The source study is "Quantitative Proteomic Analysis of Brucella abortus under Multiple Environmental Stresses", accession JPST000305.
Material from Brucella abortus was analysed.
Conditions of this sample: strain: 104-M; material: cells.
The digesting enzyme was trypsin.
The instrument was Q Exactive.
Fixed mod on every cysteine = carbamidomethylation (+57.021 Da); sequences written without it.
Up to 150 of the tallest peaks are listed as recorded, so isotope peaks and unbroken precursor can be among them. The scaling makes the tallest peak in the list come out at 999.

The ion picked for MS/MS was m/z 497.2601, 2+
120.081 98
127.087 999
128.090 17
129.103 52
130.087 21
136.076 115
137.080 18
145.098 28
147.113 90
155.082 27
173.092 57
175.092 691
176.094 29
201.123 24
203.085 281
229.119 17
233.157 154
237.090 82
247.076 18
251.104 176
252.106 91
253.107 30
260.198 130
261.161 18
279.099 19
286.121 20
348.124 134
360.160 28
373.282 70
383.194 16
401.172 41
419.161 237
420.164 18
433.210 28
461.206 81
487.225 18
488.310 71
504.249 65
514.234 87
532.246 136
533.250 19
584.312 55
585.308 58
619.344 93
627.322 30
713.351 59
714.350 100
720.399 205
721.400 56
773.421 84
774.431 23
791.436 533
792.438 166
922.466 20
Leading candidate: AMATMDIIK
Match confidence: 99%
Mods: none; Monoisotopic mass: 992.5035 Da; Explained intensity: 56%; From protein: Succinate--CoA ligase [ADP-forming] subunit beta (sucC, Q57AX2); Residues: 279-287; Protein's organism: Brucella abortus; Neutral mass: 992.506 Da; Residues the ladder does not order: A1-M2
Fragment assignments:
mz,ion
147.113,y1
260.198,y2
373.282,y3
488.310,y4
619.344,y5
720.399,y6
791.436,y7
203.085,b2
129.103,y1-18
130.087,y1-17
773.421,y7-18
175.092,a2
145.098,int AT-28
155.082,int AT-18
173.092,int AT
201.123,int DI-28
229.119,int DI
247.076,int MD
348.124,int TMD
360.160,int MDI
419.161,int ATMD
461.206,int TMDI
176.094,a2 M+1
420.164,int ATMD M+1
721.400,y6 M+1
774.431,y7-18 M+1
792.438,y7 M+1